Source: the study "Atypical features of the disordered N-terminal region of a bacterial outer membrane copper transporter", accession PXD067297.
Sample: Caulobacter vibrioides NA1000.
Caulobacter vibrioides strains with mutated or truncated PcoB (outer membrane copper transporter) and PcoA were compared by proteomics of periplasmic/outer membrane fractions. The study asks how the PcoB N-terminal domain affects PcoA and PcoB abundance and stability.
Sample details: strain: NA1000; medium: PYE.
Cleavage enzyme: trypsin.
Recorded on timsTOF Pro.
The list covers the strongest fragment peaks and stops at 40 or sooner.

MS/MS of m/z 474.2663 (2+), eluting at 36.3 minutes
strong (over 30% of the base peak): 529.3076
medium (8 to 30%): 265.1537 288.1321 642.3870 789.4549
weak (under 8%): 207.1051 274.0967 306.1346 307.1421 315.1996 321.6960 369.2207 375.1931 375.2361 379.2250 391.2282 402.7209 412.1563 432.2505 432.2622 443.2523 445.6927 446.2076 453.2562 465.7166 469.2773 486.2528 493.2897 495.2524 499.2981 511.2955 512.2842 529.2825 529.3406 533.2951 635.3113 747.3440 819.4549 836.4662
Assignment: ASFLPGLSR
Confidence: very high, 99%
Explained intensity: 78% | Bond coverage: 5 of 8 | Organism: Caulobacter vibrioides | Measured neutral mass: 946.518 Da | Residues the ladder does not order: A1-S2, L7-R9
Explained peaks:
375.24	y3+ +LSR
432.26	y4+ +G
529.31	y5+ +P
265.15	y5++
642.39	y6+ +L
321.70	y6++
789.45	y7+ +F
511.30	y5-H2O+
512.28	y5-NH3+
288.13	b3-H2O+